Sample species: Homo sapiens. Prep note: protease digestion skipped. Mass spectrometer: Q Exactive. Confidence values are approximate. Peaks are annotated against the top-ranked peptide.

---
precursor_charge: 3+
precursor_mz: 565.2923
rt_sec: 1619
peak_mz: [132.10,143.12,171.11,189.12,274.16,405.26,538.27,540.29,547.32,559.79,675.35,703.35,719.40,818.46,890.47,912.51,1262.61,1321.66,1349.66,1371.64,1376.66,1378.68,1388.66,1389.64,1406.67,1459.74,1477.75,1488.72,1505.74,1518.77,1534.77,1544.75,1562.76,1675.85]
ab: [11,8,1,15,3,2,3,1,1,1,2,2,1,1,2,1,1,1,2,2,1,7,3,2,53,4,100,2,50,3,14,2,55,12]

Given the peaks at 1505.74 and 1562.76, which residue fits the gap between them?
Subtraction gives 57.02, which matches the residue mass of glycine (G) (57.02).

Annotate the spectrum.
y1 at 132.10, y2-H2O at 171.11, y2 at 189.12, b5 at 540.29, b10++ at 559.79, a6 at 675.35, b6 at 703.35, y10 at 890.47, b12 at 1262.61, a14 at 1378.68, b14-H2O at 1388.66, b14-NH3 at 1389.64, b14 at 1406.67, a15 at 1477.75, b15-NH3 at 1488.72, b15 at 1505.74, a16 at 1534.77, b16-H2O at 1544.75, b16 at 1562.76

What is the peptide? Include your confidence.
APRSQYTTGRGSSGVGL, 99%